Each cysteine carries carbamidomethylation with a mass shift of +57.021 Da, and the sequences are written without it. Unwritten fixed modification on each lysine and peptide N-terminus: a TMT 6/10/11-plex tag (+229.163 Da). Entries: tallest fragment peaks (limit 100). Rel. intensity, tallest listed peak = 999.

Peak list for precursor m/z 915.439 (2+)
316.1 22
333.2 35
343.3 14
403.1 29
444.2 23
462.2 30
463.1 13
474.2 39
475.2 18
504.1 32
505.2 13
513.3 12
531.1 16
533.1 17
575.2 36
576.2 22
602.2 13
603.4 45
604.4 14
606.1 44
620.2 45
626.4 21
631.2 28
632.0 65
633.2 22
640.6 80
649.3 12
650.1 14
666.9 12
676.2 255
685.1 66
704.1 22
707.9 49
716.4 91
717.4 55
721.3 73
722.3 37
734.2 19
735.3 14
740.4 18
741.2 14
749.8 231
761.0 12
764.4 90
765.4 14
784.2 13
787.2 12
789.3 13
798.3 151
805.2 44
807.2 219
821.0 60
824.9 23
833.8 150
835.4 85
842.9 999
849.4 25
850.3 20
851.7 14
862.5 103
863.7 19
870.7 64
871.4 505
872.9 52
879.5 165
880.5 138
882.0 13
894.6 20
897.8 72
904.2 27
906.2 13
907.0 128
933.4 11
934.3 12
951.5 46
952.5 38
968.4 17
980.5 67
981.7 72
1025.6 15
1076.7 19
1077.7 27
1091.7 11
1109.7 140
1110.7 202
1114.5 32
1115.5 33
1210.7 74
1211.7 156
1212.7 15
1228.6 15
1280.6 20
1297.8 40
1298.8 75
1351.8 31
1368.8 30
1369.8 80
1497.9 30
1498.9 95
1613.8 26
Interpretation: LMELYTETSAEDAGA
Chance of being right: 0.90
Molecular formula: C75[13C]4H125N16[15N]O30S; Intensity explained: 20%; Bond coverage: 10 of 14; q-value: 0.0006; Protein's organism: Paratrimastix pyriformis; Peptide ends: one end was not made by the enzyme
Annotation:
333.2 → y4+
462.2 → y5+ +E
620.2 → y7+ +SA
721.3 → y8+ +T
951.5 → y10+ +TE
1114.5 → y11+ +Y
474.2 → b2+ +LM
603.4 → b3+ +E
716.4 → b4+ +L
879.5 → b5+ +Y
980.5 → b6+ +T
1109.7 → b7+ +E
1210.7 → b8+ +T
1297.8 → b9+ +S
1368.8 → b10+ +A
1497.9 → b11+ +E
444.2 → y5-H2O+
862.5 → b5-NH3+
575.2 → a3+
604.4 → b3+ 13C
717.4 → b4+ 13C
722.3 → y8+ 13C
863.7 → b5-NH3+ 13C

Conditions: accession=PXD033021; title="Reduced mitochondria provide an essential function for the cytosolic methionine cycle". Taxon: Paratrimastix pyriformis. The sample: material: cells; tmt channels: differential centrifugation subcellular fractions (LOPIT). Protease: trypsin. Acquisition details: instrument Orbitrap Fusion, fragmentation CID. Fragment m/z values are accurate only to about 0.5.